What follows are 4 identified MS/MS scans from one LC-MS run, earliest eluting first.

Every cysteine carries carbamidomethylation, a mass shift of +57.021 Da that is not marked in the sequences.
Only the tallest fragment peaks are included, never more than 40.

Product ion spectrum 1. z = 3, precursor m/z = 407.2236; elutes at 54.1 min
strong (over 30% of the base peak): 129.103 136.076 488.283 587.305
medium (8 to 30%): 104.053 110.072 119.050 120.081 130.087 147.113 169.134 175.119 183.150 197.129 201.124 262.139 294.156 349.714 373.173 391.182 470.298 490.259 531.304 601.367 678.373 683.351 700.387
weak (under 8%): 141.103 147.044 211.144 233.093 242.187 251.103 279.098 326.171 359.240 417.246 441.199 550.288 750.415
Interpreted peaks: 147.113 is y1+ | 262.139 is y2+ | 391.182 is y3+ | 587.305 is y5+ | 294.156 is y5++ | 700.387 is y6+ | 279.098 is b2+ | 129.103 is y1-H2O+ | 130.087 is y1-NH3+ | 373.173 is y3-H2O+ | 251.103 is a2+ | 169.134 is int(PV-CO) | 183.150 is int(LP-CO) | 197.129 is int(PV) | 211.144 is int(LP) | 242.187 is int(LK) | 326.171 is int(PVE) | 441.199 is int(PVED) | 470.298 is int(DLKL) | 136.076 is immonium Y
Interpretation: YDLKLPVEDK
Match confidence: 0.99
Modified residues: none | Formula: C56H90N12O18 | Organism: Homo sapiens

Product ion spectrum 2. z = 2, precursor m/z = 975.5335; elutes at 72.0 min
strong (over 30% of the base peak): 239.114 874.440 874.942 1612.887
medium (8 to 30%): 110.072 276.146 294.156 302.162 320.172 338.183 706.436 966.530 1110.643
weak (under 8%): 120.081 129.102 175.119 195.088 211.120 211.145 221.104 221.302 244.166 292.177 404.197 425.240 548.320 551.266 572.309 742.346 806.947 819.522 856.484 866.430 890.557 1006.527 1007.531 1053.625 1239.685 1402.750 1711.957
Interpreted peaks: 175.119 is y1+ | 706.436 is y6+ | 819.522 is y7+ | 890.557 is y8+ | 1053.625 is y9+ | 1110.643 is y10+ | 1239.685 is y11+ | 1402.750 is y12+ | 1612.887 is y14+ | 806.947 is y14++ | 1711.957 is y15+ | 856.484 is y15++ | 239.114 is b2+ | 338.183 is b3+ | 548.320 is b5+ | 221.104 is b2-H2O+ | 320.172 is b3-H2O+ | 211.120 is a2+ | 966.530 is prec-H2O++ | 211.145 is int(PI) | 110.072 is immonium H
Interpretation: HTVPIYEGYALPHAILR
Match confidence: 0.99
Modified residues: none | Formula: C92H140N24O23

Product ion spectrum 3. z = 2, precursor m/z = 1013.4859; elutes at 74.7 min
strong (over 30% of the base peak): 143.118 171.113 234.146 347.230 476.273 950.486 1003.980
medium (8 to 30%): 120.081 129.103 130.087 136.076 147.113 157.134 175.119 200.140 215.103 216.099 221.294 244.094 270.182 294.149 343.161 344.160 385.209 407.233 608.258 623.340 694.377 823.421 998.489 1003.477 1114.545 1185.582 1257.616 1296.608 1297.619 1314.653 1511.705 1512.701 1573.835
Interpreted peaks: 147.113 is y1+ | 234.146 is y2+ | 347.230 is y3+ | 476.273 is y4+ | 623.340 is y5+ | 694.377 is y6+ | 823.421 is y7+ | 1114.545 is y9+ | 1185.582 is y10+ | 129.103 is y1-H2O+ | 130.087 is y1-NH3+ | 1296.608 is y11-NH3+ | 1511.705 is y13-NH3+ | 343.161 is int(VDQ) | 344.160 is int(QSQ) | 120.081 is immonium F | 136.076 is immonium Y | 1297.619 is y11-NH3+ iso1 | 1512.701 is y13-NH3+ iso1
Interpretation: (ac)-IVDQSQQAYQEAFEISK
Match confidence: 0.90
Modified residues: acetylation on the N-terminus | Formula: C89H136N22O32 | Organism: Homo sapiens

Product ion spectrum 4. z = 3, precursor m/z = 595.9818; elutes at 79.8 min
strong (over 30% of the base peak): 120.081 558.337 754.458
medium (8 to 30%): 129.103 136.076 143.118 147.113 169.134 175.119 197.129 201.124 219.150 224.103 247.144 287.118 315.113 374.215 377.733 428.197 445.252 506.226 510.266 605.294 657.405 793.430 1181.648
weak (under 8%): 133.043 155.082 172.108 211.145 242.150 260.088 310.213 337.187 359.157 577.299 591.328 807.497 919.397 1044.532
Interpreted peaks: 175.119 is y1+ | 374.215 is y4+ | 445.252 is y5+ | 558.337 is y6+ | 657.405 is y7+ | 754.458 is y8+ | 377.733 is y8++ | 1181.648 is y12+ | 591.328 is y12++ | 247.144 is b2+ | 506.226 is b5+ | 605.294 is b6+ | 919.397 is b9+ | 219.150 is a2+ | 577.299 is a6+ | 155.082 is int(PG) | 169.134 is int(VP-CO) | 197.129 is int(VP) | 211.145 is int(LP) | 260.088 is int(SDG) | 310.213 is int(LPV) | 315.113 is int(PGC) | 359.157 is int(VSDG) | 428.197 is int(PGCL) | 120.081 is immonium F | 133.043 is immonium C(cam)
Interpretation: FVSDGVPGCLPVLAAAGR
Match confidence: 0.99
Modified residues: only the fixed ones | Formula: C79H128N22O23S | Organism: Homo sapiens

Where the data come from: The sample is from Homo sapiens. Conditions of this sample: material: bladder tissue; method: LC-MS/MS, Q Exactive HF. The peptide ions were fragmented by HCD.